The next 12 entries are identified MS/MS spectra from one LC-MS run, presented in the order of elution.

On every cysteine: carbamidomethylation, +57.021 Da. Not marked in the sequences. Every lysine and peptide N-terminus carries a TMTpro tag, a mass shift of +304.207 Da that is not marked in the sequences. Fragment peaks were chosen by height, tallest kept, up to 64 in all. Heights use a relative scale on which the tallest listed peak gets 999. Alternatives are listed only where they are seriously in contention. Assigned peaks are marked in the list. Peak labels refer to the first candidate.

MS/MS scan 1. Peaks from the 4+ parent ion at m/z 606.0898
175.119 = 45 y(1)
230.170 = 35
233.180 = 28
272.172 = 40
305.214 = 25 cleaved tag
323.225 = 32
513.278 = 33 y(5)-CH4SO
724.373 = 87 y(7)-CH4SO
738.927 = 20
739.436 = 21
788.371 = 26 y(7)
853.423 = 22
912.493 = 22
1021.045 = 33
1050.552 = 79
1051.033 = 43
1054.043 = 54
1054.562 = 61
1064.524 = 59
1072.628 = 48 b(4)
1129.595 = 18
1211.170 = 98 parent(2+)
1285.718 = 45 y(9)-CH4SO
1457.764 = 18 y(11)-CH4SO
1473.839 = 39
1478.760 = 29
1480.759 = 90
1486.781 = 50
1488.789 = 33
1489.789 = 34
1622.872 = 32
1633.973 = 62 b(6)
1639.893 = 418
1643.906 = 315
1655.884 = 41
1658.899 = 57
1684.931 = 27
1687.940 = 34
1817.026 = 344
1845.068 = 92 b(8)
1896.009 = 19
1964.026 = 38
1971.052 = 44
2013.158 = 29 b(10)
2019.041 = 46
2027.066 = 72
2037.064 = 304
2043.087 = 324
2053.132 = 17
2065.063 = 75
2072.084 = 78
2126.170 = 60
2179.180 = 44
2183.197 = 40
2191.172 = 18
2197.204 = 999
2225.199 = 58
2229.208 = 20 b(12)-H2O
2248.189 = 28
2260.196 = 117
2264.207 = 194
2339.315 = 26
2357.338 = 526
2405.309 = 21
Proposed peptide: YKGDKEPNPASM(+15.99)R, 90%
Formula: C87[13C]21H176N22[15N]6O31S
Error: -0.1 ppm
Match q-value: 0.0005
Observed mass: 2420.330 Da
Order not shown by the fragments: Y1-D4, K5-E6, P7-N8, P9-A10, S11-M12

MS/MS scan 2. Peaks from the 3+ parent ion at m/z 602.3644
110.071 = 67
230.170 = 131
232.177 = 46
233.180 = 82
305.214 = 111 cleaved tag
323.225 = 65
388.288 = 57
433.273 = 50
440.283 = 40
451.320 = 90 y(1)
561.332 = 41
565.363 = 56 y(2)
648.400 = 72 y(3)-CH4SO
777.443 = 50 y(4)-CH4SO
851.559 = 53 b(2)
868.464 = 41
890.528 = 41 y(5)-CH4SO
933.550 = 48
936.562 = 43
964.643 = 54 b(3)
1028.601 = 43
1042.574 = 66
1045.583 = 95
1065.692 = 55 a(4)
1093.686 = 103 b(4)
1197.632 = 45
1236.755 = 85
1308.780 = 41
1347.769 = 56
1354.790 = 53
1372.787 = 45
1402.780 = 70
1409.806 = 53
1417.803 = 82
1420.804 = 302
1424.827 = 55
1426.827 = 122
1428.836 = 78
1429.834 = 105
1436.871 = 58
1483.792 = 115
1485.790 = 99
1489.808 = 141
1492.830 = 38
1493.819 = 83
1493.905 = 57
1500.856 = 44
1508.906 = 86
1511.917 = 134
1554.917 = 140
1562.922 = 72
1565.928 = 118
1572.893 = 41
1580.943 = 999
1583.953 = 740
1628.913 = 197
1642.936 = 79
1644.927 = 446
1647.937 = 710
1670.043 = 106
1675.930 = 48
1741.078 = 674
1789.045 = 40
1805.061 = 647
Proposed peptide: NKLEM(+15.99)NK, 90%
Formula: C60[13C]21H140N14[15N]6O22S
Error: +0.8 ppm
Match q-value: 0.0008
Observed mass: 1804.071 Da
Order not shown by the fragments: N1-K2

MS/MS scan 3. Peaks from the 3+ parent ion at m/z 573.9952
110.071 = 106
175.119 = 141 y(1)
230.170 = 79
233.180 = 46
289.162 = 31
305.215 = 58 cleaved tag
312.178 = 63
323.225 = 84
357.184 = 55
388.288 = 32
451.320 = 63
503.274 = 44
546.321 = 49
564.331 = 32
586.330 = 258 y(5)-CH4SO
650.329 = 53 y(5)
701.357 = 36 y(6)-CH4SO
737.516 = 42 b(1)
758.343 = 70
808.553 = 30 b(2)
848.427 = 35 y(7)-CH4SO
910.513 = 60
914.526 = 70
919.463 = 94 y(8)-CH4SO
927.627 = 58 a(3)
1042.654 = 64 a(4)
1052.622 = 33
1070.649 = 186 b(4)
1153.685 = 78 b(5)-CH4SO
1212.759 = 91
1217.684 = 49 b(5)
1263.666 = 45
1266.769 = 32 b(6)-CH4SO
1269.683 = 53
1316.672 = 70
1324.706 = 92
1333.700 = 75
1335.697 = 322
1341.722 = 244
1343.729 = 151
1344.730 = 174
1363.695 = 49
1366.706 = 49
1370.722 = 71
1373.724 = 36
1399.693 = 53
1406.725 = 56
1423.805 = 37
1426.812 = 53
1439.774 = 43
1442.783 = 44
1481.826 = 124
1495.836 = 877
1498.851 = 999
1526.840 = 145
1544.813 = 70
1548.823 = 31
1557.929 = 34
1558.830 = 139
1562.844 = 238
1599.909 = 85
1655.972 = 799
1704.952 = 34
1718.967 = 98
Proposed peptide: KAFDM(+15.99)ISQR, 90%
Formula: C63[13C]14H128N16[15N]4O21S
Error: +0.2 ppm
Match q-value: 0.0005
Observed mass: 1718.964 Da
Order not shown by the fragments: F3-D4, I6-Q8

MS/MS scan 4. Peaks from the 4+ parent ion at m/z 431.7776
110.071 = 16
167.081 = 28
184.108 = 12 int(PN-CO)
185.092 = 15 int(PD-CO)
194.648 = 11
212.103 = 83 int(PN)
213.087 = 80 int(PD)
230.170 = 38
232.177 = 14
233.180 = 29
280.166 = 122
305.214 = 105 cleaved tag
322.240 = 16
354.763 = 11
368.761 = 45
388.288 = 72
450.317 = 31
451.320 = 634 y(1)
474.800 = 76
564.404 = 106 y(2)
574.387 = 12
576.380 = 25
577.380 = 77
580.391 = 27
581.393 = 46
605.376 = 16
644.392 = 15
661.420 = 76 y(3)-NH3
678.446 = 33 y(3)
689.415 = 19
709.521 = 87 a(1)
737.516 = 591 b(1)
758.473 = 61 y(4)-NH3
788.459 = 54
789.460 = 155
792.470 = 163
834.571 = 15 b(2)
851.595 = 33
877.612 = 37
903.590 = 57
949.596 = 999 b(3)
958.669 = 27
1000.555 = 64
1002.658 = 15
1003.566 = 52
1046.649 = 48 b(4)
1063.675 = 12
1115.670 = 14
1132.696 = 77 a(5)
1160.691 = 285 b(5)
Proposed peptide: KPDPNIK, 99%
Formula: C60[13C]21H137N13[15N]6O20
Error: -0.1 ppm
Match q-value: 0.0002
Observed mass: 1723.081 Da
Order not shown by the fragments: none

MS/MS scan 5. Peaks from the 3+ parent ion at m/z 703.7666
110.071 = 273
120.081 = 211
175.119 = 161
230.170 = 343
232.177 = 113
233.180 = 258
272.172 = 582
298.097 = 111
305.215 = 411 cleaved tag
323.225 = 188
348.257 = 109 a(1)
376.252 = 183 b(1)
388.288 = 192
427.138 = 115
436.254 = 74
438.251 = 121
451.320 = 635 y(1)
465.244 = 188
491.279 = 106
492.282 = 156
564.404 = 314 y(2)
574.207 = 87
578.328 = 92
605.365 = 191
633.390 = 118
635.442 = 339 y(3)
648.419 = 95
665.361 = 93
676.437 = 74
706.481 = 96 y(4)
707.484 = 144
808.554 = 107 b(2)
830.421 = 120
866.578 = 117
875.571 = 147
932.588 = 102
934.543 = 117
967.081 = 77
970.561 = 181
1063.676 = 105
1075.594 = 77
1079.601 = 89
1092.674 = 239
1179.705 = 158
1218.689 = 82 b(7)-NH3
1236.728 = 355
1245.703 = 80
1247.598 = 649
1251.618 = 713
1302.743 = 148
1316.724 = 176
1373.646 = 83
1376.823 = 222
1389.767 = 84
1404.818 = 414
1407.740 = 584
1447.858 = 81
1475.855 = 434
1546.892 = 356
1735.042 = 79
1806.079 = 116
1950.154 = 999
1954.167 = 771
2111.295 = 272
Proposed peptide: AKGPESGPAAALK, 90%
Formula: C76[13C]21H164N18[15N]6O26
Error: +0.2 ppm
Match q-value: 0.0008
Observed mass: 2108.278 Da
Order not shown by the fragments: G3-A9

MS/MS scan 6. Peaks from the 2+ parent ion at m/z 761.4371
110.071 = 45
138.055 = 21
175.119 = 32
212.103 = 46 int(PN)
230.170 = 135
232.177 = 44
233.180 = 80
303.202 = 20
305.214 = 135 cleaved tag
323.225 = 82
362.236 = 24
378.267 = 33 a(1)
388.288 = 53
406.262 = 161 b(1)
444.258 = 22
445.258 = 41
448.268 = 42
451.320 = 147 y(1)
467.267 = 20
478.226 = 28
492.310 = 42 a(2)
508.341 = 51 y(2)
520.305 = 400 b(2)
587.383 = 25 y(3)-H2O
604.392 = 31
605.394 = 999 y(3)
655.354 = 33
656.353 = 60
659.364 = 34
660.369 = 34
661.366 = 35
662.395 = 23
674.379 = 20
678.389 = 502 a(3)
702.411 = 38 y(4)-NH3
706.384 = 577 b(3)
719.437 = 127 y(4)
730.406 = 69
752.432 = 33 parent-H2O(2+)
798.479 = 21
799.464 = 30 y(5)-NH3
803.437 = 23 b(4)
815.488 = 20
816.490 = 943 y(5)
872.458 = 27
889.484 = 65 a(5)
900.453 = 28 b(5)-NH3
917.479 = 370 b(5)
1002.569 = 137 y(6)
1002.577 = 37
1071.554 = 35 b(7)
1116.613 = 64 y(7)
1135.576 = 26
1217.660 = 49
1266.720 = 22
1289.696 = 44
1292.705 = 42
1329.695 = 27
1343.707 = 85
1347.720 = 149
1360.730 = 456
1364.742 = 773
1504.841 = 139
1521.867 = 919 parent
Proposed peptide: TNWPNPGK, 99%
Formula: C57[13C]14H110N14[15N]4O18
Error: -0.0 ppm
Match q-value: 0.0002
Observed mass: 1520.860 Da
Order not shown by the fragments: none

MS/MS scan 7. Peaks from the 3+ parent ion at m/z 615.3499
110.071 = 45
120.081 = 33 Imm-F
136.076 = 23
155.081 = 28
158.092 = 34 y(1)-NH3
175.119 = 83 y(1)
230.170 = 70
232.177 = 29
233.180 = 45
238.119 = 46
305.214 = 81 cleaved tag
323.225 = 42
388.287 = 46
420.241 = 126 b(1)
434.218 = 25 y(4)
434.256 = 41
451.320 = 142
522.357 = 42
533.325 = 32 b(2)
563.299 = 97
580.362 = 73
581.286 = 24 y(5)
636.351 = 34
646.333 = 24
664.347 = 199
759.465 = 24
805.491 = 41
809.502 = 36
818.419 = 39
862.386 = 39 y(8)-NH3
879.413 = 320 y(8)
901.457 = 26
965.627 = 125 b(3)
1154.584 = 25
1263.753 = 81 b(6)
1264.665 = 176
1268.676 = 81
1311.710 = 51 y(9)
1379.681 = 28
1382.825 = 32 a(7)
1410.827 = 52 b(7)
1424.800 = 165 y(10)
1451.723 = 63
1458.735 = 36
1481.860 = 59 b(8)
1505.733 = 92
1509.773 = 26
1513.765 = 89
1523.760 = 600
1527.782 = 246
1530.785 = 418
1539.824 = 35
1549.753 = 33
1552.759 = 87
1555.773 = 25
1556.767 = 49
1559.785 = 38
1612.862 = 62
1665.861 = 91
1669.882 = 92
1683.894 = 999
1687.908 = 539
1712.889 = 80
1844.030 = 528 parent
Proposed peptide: DIKPSNFAMGR, 99%
Formula: C69[13C]14H136N18[15N]4O22S
Error: +0.4 ppm
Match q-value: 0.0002
Observed mass: 1843.028 Da
Order not shown by the fragments: P4-N6, M9-G10

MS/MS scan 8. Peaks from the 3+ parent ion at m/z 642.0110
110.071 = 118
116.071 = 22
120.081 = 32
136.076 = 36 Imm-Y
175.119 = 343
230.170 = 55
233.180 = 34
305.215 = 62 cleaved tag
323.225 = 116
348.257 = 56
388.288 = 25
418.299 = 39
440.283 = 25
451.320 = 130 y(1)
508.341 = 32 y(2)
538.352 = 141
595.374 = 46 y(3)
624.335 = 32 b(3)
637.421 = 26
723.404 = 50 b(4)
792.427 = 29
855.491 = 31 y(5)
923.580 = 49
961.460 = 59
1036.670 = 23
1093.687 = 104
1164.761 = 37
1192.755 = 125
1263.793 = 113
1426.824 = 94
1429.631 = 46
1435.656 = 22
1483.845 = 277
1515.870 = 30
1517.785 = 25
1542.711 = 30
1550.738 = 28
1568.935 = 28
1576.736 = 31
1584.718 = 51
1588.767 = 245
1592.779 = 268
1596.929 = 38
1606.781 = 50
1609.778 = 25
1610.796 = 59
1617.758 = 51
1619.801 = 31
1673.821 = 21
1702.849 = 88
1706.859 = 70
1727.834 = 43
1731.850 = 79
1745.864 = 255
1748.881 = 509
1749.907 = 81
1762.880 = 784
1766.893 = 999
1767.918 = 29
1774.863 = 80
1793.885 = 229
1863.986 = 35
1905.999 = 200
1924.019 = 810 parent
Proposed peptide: TMSVCVSPYSGK, 90%
Formula: C71[13C]14H140N16[15N]4O25S2
Error: +1.1 ppm
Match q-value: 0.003
Observed mass: 1923.011 Da
Order not shown by the fragments: T1-S3, C5-S7, P8-Y9

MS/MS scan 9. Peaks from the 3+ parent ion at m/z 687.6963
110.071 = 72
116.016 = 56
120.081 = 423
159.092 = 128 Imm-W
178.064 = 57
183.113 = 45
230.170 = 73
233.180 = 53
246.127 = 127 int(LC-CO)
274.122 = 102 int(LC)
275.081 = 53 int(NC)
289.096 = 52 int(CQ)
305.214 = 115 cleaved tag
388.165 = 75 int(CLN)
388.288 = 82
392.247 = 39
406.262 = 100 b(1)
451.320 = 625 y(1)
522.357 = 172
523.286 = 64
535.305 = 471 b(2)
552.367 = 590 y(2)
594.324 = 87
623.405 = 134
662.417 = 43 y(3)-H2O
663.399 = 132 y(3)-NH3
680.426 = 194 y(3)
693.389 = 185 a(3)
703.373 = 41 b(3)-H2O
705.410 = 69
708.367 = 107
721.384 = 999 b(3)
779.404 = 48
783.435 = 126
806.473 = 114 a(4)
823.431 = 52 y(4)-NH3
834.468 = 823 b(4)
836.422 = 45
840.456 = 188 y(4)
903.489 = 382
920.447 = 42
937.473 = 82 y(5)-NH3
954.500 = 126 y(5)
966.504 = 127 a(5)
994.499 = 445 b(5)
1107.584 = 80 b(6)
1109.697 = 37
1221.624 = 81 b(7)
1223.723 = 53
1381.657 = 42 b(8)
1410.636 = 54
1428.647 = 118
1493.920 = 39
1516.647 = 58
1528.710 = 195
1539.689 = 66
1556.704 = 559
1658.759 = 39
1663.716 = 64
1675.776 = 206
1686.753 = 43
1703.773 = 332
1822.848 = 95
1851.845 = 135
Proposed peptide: TEWLCLNCQTK, 99%
Formula: C77[13C]14H147N19[15N]4O26S2
Error: -0.5 ppm
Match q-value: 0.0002
Observed mass: 2060.067 Da
Order not shown by the fragments: none

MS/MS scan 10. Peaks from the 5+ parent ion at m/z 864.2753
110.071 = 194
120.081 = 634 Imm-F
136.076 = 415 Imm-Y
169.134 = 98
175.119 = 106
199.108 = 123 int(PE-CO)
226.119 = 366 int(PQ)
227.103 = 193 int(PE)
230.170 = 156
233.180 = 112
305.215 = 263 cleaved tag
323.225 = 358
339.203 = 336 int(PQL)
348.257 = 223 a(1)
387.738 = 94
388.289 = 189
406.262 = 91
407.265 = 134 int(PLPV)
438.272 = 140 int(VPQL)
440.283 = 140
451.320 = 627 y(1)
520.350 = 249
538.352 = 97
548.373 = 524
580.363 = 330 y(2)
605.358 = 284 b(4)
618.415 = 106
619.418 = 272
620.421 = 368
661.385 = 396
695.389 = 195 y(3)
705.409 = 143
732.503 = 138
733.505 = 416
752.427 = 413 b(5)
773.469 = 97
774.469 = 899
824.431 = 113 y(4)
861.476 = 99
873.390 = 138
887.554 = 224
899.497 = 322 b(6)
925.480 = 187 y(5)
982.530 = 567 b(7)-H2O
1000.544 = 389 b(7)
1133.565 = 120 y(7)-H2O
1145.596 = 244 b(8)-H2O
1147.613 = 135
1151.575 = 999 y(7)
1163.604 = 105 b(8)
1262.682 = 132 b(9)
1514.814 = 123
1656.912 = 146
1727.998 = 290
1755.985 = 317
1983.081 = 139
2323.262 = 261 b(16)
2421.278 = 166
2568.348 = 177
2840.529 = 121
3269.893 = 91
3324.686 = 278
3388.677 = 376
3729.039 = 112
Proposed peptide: AASAFFTYVSLNQEGKPLPVPQLVPETEDEK, 90%
Formula: C179[13C]21H313N39[15N]6O59
Error: -0.0 ppm
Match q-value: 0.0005
Observed mass: 4316.340 Da
Order not shown by the fragments: A1-A4, S10-K16, P17-V24, P25-E26

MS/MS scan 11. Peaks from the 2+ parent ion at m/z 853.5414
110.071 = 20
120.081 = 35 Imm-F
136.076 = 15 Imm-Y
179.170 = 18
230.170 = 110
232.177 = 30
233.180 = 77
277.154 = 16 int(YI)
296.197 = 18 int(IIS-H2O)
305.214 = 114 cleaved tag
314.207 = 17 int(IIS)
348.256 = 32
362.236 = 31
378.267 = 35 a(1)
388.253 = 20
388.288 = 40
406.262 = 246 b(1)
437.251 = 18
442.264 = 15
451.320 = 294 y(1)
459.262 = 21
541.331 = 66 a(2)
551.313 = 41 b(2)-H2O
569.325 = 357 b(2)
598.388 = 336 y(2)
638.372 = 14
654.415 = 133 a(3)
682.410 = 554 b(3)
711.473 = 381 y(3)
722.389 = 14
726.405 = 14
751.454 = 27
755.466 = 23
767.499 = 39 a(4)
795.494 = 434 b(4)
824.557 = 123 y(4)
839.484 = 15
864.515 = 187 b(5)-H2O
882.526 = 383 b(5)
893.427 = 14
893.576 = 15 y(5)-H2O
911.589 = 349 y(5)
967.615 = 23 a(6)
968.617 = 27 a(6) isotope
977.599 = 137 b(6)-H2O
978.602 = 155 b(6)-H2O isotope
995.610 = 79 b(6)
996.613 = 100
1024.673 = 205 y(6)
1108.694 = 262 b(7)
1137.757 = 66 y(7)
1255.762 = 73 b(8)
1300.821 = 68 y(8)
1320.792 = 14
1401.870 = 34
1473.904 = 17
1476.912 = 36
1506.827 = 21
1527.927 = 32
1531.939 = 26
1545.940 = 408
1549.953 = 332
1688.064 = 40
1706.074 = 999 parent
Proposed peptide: TYIISILFK, 90%; TYLLSLIFK, 5%
Formula: C71[13C]14H138N12[15N]4O19
Error: +0.4 ppm
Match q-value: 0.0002
Observed mass: 1705.068 Da
Order not shown by the fragments: none

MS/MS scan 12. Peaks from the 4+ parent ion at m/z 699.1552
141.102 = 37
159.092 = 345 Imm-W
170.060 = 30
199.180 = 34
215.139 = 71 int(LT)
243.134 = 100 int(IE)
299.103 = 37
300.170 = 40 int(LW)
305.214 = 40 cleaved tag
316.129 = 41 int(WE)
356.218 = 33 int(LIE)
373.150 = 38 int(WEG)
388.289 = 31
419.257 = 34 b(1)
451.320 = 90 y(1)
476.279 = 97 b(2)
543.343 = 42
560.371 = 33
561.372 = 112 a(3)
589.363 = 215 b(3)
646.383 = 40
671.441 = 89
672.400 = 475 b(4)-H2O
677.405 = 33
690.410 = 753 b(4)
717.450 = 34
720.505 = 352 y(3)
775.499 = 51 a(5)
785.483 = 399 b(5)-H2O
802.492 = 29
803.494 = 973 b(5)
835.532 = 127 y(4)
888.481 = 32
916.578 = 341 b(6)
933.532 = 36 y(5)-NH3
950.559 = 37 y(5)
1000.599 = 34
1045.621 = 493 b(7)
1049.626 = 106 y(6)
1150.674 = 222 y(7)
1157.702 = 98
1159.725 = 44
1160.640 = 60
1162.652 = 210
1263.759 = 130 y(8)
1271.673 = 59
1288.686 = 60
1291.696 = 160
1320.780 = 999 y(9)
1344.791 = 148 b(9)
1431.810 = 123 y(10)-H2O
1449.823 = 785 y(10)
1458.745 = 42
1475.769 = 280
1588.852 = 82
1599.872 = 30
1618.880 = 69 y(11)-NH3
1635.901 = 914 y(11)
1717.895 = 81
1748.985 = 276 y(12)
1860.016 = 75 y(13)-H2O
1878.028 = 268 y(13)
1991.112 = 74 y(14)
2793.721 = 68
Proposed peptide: NGLTLIELWEGLTVDDIRK, 99%
Formula: C114[13C]14H211N27[15N]4O37
Error: -0.6 ppm
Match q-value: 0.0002
Observed mass: 2792.592 Da
Order not shown by the fragments: I17-R18

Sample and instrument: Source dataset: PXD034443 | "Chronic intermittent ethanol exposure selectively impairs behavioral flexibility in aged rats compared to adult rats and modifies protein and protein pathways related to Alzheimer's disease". The biological material was derived from Rattus norvegicus. Sample conditions: material: hippocampus; time: aged (70 weeks old at start); tmt mix: ethanol gavage and water gavage rats; fraction: 12. Digestion of the proteins employed trypsin. Run on Q Exactive HF.